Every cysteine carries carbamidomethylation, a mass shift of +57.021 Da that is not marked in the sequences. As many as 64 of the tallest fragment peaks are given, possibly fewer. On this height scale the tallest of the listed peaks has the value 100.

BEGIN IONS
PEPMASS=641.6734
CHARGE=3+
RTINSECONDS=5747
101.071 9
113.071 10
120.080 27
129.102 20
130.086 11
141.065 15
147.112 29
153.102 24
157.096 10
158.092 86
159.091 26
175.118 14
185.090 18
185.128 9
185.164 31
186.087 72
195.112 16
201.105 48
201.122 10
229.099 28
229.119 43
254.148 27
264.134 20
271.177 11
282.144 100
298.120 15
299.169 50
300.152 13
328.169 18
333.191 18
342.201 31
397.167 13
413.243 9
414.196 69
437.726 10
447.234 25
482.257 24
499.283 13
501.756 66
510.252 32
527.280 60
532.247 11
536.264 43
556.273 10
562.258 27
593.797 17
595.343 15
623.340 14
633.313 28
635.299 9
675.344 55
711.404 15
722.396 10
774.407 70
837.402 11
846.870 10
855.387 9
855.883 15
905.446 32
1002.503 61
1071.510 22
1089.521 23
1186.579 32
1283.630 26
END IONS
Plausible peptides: {"NALDLLPPSPMVLDNWK": "near certain"}
Modified residues: none
Chemical formula: C88H139N21O25S
Calculated monoisotopic mass: 1921.9972 Da
Observed mass: 1921.998 Da
Stretches of unproven order: N1-A2
Identified fragments: y1-H2O 129.102, y1-NH3 130.086, y1 147.112, internal PS-CO 157.096, a2 158.092, immonium W 159.091, internal PS 185.090, internal AL 185.128, b2 186.087, internal PP 195.112, internal PM-CO 201.105, internal LD-CO 201.122, internal PM 229.099, internal LD 229.119, a3 271.177, b3-NH3 282.144, b3 299.169, internal ALD 300.152, internal PMV 328.169, y2 333.191, internal LDL 342.201, b4-NH3 397.167, b4 414.196, y3 447.234, a5 499.283, y8++ 501.756, b5-NH3 510.252, b5 527.280, y9-H2O++ 536.264, y4 562.258, y10++ 593.797, b6-NH3 623.340, y11-H2O++ 633.313, y5 675.344, y6 774.407, y7 905.446, y8 1002.503, y9 1089.521, y10 1186.579, y11 1283.630

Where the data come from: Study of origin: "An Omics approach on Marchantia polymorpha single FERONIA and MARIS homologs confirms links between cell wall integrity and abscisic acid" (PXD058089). Sampled organism(s): Marchantia polymorpha. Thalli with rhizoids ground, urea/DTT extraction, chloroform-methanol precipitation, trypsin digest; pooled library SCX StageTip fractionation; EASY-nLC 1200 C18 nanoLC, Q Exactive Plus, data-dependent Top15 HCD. The sample: run type: fraction series; material: thallus with rhizoids; pooled conditions: Tak-1, Tak-2, Mpfer-1, Mpmri-1; extract: strong cation exchange fractionation; fraction: SCX fraction 6. Protein digestion was performed with trypsin. The fragmentation method was HCD, and the measurements were made on Q Exactive Plus.